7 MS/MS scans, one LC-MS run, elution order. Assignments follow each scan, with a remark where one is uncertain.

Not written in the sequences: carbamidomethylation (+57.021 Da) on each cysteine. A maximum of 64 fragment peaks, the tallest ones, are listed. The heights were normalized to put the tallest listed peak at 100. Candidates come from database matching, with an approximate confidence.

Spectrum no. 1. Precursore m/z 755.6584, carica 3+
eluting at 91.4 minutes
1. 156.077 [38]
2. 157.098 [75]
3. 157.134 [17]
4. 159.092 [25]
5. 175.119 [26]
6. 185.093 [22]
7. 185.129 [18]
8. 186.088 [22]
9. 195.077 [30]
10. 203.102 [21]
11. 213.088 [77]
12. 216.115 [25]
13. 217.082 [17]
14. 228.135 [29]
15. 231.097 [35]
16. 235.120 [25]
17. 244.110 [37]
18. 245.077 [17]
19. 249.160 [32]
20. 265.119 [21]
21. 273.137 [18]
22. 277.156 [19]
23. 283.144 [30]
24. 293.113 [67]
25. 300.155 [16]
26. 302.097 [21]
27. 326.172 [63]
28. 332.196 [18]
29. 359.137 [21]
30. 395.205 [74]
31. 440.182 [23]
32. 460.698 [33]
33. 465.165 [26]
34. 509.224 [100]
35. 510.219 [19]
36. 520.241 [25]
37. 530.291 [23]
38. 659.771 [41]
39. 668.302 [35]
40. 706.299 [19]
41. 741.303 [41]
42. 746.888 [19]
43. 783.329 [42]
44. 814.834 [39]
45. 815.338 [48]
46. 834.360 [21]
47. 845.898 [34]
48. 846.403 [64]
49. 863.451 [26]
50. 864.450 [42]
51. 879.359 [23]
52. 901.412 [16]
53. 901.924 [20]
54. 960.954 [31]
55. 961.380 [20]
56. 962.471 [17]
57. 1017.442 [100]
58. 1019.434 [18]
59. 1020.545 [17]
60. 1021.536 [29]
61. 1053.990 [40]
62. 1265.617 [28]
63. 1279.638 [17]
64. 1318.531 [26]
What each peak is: [(175.119, "y1 +R"), (395.205, "y3 +YG"), (668.302, "y6 +SAD"), (783.329, "y7 +D"), (460.698, "y8^2 +H"), (1017.442, "y9 +P"), (509.224, "y9^2"), (1318.531, "y12 +GED"), (659.771, "y12^2"), (814.834, "y14^2 +FY"), (879.359, "y15^2 +E"), (231.097, "b2 +ET"), (213.088, "b2-18"), (326.172, "b3-18"), (203.102, "a2"), (302.097, "int. GED"), (440.182, "int. YEF"), (465.165, "int. YGED"), (815.338, "y14^2 isotope")]
First choice: ETLYEFYGEDPHDSADYGR at M+1
Reliability: 99%
Next best: none
Mods: none
Calculated mass: 2262.9342 Da
Explained intensity: 41%
Protein's organism: Nematostella vectensis
Order not fixed by the main ion series: E1-T2, L3-Y4, F6-Y7, G8-D10, S14-D16, Y17-G18

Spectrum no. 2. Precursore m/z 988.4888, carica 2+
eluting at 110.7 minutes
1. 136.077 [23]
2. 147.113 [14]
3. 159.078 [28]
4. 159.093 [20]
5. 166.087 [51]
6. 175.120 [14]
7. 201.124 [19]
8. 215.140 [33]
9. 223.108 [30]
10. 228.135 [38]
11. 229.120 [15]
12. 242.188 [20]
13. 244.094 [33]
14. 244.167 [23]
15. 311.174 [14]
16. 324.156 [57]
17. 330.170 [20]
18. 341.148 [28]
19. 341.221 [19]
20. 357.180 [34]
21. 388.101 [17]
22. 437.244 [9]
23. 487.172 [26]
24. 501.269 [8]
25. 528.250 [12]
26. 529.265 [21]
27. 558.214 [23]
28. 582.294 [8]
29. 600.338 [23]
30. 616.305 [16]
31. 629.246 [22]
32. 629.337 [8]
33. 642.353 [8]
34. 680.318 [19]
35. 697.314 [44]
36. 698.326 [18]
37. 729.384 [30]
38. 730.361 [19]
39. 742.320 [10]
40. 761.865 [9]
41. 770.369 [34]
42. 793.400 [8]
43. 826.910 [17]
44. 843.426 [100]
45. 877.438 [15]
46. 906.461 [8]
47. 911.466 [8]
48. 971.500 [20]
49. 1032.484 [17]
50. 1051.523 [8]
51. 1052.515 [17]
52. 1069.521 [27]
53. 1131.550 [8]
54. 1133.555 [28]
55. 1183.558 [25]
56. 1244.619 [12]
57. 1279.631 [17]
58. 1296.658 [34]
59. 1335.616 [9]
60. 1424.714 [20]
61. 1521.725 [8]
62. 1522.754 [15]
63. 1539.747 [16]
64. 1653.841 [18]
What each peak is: [(166.087, "y1 +F"), (223.108, "y2 +G"), (324.156, "y3 +T"), (437.244, "y4 +L"), (680.318, "y6 +QD"), (793.400, "y7 +L"), (1133.555, "y10 +PEN"), (242.188, "b2 +IK"), (501.269, "b5 +SGD"), (600.338, "b6 +V"), (729.384, "b7 +E"), (843.426, "b8 +N"), (1069.521, "b10 +PE"), (1183.558, "b11 +N"), (1296.658, "b12 +L"), (1424.714, "b13 +Q"), (1539.747, "b14 +D"), (770.369, "b14^2"), (826.910, "b15^2 +L"), (877.438, "b16^2 +T"), (1051.523, "b10-18"), (1279.631, "b12-17"), (1521.725, "b14-18"), (761.865, "b14-17^2"), (159.078, "int. TG"), (201.124, "int. VE-28"), (215.140, "int. LT"), (228.135, "int. NL"), (229.120, "int. VE"), (244.094, "int. EN"), (330.170, "int. DLT"), (341.148, "int. ENP"), (357.180, "int. ENL"), (582.294, "int. PENLQ"), (697.314, "int. PENLQD")]
First choice: IKSGDVENPENLQDLTGF
Reliability: 99%
Next best: none
Mods: none
Calculated mass: 1974.9535 Da
Explained intensity: 67%
Protein's organism: Nematostella vectensis
Specificity: one end was not made by the enzyme
Order not fixed by the main ion series: I1-K2, S3-D5, P9-E10

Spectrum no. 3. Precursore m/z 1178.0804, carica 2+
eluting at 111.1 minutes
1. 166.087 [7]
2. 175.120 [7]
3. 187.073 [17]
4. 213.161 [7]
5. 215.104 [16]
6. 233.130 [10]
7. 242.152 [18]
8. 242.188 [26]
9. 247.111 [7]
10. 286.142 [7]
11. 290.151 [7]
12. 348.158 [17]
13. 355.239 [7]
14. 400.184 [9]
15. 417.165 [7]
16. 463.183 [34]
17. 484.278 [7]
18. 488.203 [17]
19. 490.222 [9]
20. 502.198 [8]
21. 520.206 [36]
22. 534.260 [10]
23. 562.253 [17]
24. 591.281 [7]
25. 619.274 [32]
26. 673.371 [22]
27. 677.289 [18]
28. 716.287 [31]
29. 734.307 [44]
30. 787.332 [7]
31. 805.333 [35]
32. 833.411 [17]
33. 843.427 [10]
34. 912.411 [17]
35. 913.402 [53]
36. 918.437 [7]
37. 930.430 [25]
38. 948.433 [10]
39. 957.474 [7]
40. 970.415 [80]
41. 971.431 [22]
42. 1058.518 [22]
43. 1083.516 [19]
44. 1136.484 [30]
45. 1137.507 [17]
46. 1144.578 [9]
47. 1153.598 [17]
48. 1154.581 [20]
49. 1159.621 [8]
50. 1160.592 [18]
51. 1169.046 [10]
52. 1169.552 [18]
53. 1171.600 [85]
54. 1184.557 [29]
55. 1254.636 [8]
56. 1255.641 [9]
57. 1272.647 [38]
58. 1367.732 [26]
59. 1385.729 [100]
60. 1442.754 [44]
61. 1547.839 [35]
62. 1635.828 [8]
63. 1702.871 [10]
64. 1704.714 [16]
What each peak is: [(166.087, "y1 +F"), (913.402, "y8"), (970.415, "y9 +G"), (1083.516, "y10 +L"), (1184.557, "y11 +T"), (242.188, "b2 +LK"), (843.427, "b8"), (957.474, "b9 +N"), (1058.518, "b10 +T"), (1171.600, "b11 +I"), (1272.647, "b12 +T"), (1385.729, "b13 +L"), (1442.754, "b14 +G"), (1702.871, "b16 +PY"), (1153.598, "b11-18"), (1154.581, "b11-17"), (1254.636, "b12-18"), (1255.641, "b12-17"), (1367.732, "b13-18"), (1169.552, "precursor-17^2"), (187.073, "int. DA"), (215.104, "int. DV"), (286.142, "int. VDA"), (348.158, "int. PYS"), (400.184, "int. PSSQ"), (417.165, "int. SDVD"), (463.183, "int. PYSD"), (562.253, "int. PYSDV")]
First choice: LKPSSQSDNTITLGPYSDVDAF
Reliability: 90%
Next best: none
Mods: none
Calculated mass: 2354.1278 Da
Explained intensity: 56%
Protein's organism: Nematostella vectensis
Specificity: one end was not made by the enzyme
Order not fixed by the main ion series: L1-K2, P3-D8, P15-Y16, S17-A21

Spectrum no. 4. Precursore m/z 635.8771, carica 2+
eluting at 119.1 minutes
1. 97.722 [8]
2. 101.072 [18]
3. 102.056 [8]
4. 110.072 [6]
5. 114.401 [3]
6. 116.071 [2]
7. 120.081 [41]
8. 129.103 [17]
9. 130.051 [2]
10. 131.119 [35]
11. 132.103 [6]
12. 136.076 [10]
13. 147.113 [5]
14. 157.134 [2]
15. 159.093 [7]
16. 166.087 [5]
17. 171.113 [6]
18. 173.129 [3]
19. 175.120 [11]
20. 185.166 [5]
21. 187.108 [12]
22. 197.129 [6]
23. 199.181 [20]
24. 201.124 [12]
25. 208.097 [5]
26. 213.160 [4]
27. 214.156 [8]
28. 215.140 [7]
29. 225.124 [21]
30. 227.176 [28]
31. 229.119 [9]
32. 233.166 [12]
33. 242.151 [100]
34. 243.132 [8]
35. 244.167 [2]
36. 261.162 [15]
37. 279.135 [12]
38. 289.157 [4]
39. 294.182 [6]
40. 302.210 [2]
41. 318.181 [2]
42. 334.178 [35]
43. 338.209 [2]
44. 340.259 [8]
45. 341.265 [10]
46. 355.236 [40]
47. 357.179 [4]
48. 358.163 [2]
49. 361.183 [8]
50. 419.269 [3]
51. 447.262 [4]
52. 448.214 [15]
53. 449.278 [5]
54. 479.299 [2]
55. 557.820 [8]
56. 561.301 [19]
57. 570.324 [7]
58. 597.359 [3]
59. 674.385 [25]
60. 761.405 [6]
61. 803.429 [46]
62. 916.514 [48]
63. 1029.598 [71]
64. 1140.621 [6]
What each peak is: [(175.120, "y1 +R"), (361.183, "y3 +GE"), (448.214, "y4 +S"), (561.301, "y5 +I"), (674.385, "y6 +I"), (803.429, "y7 +E"), (916.514, "y8 +L"), (1029.598, "y9 +L"), (242.151, "b2 +LQ"), (355.236, "b3 +L"), (597.359, "b5 +LE"), (1140.621, "y10-17"), (570.324, "y10-18^2"), (225.124, "b2-17"), (338.209, "b3-17"), (214.156, "a2"), (173.129, "int. IS-28"), (199.181, "int. LL-28"), (201.124, "int. IS"), (227.176, "int. LL"), (101.072, "imm. Q"), (102.056, "imm. E")]
First choice: LQLLEIISGER
Reliability: 99%
Next best: none
Mods: none
Calculated mass: 1269.7293 Da
Explained intensity: 59%
Protein's organism: Nematostella vectensis
Specificity: one end was not made by the enzyme
Order not fixed by the main ion series: L1-Q2, G9-E10

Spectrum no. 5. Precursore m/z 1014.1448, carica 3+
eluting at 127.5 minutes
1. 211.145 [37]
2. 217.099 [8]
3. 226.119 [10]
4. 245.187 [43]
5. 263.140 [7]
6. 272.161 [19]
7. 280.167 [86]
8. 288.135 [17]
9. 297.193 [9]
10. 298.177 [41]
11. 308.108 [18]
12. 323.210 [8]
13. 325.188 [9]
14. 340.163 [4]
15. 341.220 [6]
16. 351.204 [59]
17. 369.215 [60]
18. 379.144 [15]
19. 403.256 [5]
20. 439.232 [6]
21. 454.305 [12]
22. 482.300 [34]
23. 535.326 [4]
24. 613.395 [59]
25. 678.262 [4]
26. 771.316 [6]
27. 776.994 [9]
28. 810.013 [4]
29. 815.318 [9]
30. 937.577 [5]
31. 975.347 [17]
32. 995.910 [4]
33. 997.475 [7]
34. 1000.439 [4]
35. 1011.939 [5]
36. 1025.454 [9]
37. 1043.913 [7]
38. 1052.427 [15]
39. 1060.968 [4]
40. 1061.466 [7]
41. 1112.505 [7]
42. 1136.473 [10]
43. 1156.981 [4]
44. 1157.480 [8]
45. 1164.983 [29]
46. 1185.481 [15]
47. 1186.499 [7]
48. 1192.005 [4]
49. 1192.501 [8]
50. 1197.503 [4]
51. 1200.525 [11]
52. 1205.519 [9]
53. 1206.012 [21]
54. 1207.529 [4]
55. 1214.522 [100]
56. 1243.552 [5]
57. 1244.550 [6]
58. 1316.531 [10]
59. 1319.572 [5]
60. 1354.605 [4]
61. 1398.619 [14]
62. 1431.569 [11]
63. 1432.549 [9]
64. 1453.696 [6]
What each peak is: [(245.187, "y2 +IL"), (403.256, "y4 +SA"), (613.395, "y6 +PI"), (937.577, "y10"), (308.108, "b2 +FC"), (379.144, "b3 +A"), (678.262, "b6 +PSD"), (815.318, "b7 +H"), (975.347, "b8 +C"), (1185.481, "b10 +PI"), (1316.531, "b11 +M"), (1431.569, "b12 +D"), (1052.427, "b17^2"), (1136.473, "b19^2 +PA"), (1164.983, "b20^2 +G"), (1214.522, "b21^2 +V"), (1319.572, "b23^2 +PI"), (1398.619, "b25^2 +SA"), (771.316, "b13-18^2"), (1043.913, "b17-17^2"), (1205.519, "b21-18^2"), (1206.012, "b21-17^2"), (211.145, "int. PI"), (226.119, "int. PAG"), (272.161, "int. ISA"), (280.167, "int. PIS-18"), (298.177, "int. PIS"), (325.188, "int. PAGV"), (340.163, "int. NPAG"), (369.215, "int. PISA"), (482.300, "int. PISAI"), (535.326, "int. PAGVPI")]
First choice: FCAPSDHCPIMDKDWENPAGVPISAIL
Reliability: 99%
Next best: none
Mods: only the fixed ones
Calculated mass: 3039.3929 Da
Explained intensity: 73%
Specificity: one end was not made by the enzyme
Order not fixed by the main ion series: F1-C2, P4-D6, P9-I10, K13-N17, P18-A19, P22-I23, S24-A25

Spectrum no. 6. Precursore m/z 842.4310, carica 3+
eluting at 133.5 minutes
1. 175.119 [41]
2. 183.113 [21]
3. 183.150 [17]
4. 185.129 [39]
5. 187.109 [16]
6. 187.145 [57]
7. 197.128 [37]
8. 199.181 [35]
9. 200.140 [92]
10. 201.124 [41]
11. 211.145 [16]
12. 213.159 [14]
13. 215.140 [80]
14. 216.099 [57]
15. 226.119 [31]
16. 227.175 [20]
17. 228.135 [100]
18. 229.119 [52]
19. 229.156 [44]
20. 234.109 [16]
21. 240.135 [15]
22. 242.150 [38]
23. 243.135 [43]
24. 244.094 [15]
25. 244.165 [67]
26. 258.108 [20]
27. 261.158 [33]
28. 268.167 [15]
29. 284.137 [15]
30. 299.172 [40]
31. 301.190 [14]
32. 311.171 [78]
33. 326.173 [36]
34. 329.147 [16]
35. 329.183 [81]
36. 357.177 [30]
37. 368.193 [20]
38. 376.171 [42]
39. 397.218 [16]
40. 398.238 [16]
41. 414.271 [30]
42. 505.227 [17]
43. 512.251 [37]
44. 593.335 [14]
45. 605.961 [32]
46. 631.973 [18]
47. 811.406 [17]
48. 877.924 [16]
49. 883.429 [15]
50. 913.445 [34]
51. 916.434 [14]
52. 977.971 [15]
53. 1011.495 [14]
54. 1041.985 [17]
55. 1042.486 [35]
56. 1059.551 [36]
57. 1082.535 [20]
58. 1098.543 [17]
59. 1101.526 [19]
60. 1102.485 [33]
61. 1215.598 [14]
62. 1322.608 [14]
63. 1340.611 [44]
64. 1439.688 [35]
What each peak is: none
First choice: unidentified

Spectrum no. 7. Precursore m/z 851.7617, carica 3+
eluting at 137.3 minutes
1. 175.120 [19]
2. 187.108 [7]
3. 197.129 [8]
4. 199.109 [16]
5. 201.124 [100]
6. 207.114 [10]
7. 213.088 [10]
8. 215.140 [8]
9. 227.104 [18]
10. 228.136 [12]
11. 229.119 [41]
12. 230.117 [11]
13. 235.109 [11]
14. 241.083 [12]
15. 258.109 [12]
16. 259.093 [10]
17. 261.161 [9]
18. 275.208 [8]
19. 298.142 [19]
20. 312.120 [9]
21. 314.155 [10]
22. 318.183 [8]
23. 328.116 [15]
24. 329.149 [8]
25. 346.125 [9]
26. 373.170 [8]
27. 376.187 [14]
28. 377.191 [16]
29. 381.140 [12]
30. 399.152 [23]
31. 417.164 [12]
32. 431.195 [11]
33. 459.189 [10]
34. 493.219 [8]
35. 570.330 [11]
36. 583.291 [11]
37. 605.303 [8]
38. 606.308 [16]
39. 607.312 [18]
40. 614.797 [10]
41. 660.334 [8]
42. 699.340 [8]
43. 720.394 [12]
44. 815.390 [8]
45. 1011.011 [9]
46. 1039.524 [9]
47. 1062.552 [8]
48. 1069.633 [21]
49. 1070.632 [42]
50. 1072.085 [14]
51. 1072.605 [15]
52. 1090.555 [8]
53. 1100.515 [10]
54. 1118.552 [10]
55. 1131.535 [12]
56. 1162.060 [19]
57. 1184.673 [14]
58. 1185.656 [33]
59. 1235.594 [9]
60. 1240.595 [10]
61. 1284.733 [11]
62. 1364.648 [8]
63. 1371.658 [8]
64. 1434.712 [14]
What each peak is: [(175.120, "y1 +R"), (660.334, "y5"), (1235.594, "y10"), (1364.648, "y11 +E"), (1011.011, "y17^2"), (1118.552, "y20^2 +GSA"), (1162.060, "y21^2 +S"), (229.119, "b2 +DL"), (373.170, "b4 +SG"), (1131.535, "b21^2"), (298.142, "b3-18"), (201.124, "a2")]
First choice: DLSGSATALQ[Deamidated]ELEGEFNKLQEDR at M+2
Reliability: 45%
Next best: DLSGSATALQELEGEFNKLQEDR at M+3 [40%]
The extra dalton could be deamidation or an isotope peak.
Protein's organism: Nematostella vectensis

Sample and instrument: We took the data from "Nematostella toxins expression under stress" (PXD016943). Biological source: Nematostella vectensis. For digestion, trypsin was used. MS2 spectra: HCD, acquired on Q Exactive.